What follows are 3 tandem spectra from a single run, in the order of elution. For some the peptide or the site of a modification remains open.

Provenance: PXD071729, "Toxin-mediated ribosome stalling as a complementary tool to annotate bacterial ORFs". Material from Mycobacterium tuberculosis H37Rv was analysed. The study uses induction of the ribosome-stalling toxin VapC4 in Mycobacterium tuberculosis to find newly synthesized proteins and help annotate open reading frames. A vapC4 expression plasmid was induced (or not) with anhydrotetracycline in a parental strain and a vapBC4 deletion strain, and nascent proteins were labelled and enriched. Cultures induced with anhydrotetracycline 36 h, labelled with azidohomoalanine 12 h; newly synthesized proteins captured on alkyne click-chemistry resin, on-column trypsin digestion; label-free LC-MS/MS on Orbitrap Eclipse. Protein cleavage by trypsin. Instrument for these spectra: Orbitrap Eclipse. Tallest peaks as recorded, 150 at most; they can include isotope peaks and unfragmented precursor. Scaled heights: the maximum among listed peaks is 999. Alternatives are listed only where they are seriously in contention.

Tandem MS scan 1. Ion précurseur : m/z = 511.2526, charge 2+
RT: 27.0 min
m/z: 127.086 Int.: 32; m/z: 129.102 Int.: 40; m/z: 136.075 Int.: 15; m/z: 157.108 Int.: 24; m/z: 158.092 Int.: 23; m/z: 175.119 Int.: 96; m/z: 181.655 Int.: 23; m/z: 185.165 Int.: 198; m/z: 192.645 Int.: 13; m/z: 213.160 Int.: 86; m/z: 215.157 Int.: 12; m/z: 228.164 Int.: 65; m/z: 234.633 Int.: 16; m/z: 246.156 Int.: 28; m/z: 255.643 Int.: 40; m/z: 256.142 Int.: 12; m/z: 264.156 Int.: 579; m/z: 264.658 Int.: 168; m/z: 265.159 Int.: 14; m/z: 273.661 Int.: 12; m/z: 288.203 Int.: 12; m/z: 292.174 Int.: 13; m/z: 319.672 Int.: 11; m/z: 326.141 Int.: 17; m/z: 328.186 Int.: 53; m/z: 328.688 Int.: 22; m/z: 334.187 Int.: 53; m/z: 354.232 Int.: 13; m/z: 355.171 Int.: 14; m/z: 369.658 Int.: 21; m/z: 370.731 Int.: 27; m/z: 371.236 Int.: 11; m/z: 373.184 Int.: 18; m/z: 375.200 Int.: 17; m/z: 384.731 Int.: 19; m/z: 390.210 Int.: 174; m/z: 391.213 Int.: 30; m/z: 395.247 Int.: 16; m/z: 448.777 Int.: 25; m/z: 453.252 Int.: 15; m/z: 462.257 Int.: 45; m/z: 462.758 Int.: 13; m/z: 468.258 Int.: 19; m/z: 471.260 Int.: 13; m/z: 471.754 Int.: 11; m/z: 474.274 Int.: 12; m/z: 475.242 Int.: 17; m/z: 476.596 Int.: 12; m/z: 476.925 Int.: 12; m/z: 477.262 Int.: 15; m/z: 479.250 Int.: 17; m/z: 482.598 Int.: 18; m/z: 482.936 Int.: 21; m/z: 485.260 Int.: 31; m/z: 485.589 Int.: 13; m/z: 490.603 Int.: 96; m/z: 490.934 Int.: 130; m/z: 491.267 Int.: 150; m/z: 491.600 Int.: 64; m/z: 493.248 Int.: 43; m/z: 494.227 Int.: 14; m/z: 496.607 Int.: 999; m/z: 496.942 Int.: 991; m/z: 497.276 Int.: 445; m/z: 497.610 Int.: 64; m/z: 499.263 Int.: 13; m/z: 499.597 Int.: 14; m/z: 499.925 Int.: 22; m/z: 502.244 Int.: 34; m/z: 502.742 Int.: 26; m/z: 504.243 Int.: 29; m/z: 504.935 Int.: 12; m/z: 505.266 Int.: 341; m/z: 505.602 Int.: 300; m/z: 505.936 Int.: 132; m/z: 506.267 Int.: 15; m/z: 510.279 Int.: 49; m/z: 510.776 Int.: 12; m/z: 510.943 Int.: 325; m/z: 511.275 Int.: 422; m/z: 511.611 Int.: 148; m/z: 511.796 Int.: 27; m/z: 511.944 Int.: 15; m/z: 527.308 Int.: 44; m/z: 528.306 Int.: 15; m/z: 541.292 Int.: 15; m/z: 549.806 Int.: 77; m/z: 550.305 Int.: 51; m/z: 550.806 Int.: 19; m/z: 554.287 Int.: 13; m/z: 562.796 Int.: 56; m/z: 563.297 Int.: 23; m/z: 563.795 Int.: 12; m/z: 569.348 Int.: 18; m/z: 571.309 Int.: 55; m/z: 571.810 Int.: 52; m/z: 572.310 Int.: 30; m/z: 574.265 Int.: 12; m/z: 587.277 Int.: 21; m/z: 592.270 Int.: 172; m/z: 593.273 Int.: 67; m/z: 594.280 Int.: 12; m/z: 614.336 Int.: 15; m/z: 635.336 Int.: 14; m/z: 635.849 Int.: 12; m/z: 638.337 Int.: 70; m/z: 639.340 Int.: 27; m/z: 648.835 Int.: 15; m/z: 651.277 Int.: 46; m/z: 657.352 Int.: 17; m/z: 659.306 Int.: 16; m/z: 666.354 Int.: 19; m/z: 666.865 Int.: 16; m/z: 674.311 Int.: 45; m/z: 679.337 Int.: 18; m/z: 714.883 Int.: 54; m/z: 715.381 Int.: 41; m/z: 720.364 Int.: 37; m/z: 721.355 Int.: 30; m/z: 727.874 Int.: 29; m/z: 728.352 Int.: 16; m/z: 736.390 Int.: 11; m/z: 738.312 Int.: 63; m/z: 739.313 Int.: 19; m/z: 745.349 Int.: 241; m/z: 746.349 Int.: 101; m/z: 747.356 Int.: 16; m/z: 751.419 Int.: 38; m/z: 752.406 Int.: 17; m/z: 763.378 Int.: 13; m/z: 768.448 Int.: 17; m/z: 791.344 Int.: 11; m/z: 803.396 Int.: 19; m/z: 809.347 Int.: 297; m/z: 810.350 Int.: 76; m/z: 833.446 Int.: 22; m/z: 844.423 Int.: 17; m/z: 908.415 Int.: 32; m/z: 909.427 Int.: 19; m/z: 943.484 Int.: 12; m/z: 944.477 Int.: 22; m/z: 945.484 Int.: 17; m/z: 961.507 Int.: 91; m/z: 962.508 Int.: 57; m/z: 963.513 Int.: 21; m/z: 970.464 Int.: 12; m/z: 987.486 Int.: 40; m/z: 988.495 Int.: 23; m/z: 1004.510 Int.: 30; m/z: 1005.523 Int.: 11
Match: LVDETTGMR
Est. probability: 30%
Other contenders: n/a
Ions assigned: 809.347 y(7); 185.165 a(2); 175.119 y(1); 213.160 b(2); 810.350 y(7) 13C; 328.186 b(3); 502.244 prec-H2O++; 908.415 y(8); 502.742 prec-H2O++ 13C; 157.108 y(1)-H2O; 158.092 y(1)-NH3; 909.427 y(8) 13C

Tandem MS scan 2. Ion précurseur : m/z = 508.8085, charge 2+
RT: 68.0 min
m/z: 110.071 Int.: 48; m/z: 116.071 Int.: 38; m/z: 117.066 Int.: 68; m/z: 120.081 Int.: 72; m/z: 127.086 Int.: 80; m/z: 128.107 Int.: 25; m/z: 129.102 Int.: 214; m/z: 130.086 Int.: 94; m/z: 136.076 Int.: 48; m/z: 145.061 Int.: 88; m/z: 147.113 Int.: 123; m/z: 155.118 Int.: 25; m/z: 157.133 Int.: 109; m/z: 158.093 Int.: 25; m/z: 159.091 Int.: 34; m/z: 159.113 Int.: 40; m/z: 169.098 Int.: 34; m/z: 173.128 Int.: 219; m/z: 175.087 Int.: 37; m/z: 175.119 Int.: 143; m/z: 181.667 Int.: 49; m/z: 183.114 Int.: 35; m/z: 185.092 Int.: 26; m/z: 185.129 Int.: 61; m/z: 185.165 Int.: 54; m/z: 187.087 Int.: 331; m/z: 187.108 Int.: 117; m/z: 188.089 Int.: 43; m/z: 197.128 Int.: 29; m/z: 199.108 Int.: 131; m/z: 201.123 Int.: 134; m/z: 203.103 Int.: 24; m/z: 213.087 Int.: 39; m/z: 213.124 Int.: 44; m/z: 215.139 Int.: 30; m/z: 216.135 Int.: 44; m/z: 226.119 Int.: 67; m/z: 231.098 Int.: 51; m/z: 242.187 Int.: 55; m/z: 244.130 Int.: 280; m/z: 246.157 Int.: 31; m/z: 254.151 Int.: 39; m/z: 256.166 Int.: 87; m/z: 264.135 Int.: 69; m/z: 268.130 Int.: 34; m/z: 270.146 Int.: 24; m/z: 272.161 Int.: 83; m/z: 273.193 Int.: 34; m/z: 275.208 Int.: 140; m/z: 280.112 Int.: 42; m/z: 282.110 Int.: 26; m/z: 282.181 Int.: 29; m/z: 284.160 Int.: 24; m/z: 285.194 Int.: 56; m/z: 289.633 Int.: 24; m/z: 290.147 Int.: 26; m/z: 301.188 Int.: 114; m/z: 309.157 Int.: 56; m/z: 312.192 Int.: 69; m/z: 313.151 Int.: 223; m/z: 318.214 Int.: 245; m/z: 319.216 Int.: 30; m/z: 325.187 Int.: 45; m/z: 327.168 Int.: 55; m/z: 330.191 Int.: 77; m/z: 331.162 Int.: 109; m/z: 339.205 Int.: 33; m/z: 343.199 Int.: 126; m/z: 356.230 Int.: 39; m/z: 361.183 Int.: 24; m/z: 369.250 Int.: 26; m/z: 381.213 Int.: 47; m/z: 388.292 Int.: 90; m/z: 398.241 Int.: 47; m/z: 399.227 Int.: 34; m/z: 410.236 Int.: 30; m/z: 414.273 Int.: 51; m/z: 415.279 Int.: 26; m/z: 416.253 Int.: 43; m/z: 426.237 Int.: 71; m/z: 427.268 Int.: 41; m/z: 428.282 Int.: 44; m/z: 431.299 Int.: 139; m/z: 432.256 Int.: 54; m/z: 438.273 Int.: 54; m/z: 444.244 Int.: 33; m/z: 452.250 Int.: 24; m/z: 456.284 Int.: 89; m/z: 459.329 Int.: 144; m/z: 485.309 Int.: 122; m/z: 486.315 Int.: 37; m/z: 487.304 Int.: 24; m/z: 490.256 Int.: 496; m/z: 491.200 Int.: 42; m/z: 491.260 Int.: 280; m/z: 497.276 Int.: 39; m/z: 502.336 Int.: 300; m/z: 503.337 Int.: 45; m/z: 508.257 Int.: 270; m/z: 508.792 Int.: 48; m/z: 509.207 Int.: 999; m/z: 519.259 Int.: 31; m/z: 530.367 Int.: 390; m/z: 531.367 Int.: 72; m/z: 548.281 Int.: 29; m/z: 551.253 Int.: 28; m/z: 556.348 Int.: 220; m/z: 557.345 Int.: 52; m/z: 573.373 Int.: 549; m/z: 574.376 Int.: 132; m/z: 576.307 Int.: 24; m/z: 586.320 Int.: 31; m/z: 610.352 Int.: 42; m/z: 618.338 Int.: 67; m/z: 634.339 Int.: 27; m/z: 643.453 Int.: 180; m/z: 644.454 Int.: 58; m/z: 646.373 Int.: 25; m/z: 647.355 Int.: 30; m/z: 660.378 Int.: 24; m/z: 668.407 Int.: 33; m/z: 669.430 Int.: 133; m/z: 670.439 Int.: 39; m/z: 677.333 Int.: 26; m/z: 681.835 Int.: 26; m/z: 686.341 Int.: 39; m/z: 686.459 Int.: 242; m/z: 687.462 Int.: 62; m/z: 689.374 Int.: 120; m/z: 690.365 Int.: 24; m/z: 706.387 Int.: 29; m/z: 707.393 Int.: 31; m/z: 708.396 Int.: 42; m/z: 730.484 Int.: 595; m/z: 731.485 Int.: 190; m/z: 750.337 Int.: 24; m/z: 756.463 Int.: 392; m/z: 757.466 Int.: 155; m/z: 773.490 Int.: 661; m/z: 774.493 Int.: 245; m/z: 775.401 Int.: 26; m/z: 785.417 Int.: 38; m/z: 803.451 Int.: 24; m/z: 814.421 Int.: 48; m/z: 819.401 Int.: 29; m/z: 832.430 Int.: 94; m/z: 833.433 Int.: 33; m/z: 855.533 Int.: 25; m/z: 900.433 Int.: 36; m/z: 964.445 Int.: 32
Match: ISAALVISSR
Est. probability: 55%
Other contenders: n/a
Ions assigned: 173.128 a(2); 175.119 y(1); 201.123 b(2); 343.199 b(4); 456.284 b(5); 272.161 b(3); 438.273 b(5)-H2O; 325.187 b(4)-H2O; 254.151 b(3)-H2O; 183.114 b(2)-H2O; 158.093 y(1)-NH3

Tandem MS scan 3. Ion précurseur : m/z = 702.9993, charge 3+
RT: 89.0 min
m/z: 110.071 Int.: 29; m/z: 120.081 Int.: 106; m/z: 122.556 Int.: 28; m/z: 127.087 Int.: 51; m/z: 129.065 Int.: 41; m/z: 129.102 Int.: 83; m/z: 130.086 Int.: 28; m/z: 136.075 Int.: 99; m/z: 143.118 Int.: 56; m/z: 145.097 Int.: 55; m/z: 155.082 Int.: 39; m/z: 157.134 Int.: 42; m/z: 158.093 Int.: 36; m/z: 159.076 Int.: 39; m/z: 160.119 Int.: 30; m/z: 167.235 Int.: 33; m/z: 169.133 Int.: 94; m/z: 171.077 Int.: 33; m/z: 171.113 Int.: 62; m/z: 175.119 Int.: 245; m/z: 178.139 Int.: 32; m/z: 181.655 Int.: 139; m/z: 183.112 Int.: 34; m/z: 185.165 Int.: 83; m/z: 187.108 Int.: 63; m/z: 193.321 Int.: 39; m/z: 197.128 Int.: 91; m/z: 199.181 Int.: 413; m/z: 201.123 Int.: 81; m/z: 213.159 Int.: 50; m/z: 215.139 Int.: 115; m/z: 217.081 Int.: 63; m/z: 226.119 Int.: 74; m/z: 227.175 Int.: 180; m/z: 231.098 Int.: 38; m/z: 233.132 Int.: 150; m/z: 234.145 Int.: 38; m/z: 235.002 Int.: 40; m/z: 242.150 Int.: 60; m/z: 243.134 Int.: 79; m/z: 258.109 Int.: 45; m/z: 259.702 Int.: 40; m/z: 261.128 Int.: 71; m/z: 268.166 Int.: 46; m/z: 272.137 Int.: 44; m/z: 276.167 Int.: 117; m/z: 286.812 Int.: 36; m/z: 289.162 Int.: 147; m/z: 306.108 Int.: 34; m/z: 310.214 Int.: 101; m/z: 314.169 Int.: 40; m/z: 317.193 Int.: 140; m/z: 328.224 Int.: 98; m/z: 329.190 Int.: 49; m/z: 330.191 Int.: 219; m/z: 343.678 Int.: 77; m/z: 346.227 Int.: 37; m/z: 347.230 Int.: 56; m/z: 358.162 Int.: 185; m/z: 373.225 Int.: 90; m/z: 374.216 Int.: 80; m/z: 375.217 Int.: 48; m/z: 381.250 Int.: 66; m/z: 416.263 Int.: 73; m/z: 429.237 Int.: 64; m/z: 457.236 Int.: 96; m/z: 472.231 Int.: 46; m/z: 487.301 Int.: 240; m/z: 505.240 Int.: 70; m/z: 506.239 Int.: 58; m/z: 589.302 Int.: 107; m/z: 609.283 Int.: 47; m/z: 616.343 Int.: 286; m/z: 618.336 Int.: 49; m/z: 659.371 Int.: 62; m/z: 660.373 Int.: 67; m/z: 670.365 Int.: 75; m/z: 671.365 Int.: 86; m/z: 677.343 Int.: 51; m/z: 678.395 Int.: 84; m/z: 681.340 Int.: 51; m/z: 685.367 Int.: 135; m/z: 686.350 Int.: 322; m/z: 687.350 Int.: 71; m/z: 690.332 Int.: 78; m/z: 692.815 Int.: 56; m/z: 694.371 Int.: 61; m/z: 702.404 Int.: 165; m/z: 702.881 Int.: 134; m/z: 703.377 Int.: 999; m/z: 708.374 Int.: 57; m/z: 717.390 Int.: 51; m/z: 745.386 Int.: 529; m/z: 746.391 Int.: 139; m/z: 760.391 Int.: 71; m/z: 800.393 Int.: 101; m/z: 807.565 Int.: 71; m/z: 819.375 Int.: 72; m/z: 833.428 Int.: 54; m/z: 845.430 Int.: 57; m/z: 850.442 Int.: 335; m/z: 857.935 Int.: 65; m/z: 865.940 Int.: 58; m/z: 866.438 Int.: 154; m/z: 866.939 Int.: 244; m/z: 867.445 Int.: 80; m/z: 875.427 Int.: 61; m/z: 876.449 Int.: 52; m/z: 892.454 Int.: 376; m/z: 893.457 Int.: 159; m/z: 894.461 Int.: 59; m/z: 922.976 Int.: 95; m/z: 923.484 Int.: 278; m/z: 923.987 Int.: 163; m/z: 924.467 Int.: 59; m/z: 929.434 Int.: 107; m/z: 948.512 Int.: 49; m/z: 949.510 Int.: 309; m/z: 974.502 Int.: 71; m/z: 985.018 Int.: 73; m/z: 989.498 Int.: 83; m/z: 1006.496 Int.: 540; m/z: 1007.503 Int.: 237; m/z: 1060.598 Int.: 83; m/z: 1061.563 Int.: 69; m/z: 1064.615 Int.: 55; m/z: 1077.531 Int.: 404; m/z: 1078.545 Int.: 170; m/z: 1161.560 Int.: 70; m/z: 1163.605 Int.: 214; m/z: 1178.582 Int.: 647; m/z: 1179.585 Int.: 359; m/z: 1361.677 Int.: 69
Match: no confident match
A peptide near this m/z would explain some peaks: LLTANFEEAVAAR, 2+, precursor 702.88. Ions: 175.119 y(1); 227.175 b(2); 317.193 y(3); 328.224 b(3); 416.263 y(4); 487.301 y(5); 616.343 y(6); 660.373 b(6); 745.386 y(7); 892.454 y(8); 989.498 b(9); 1006.496 y(9); 1077.531 y(10); 1178.582 y(11)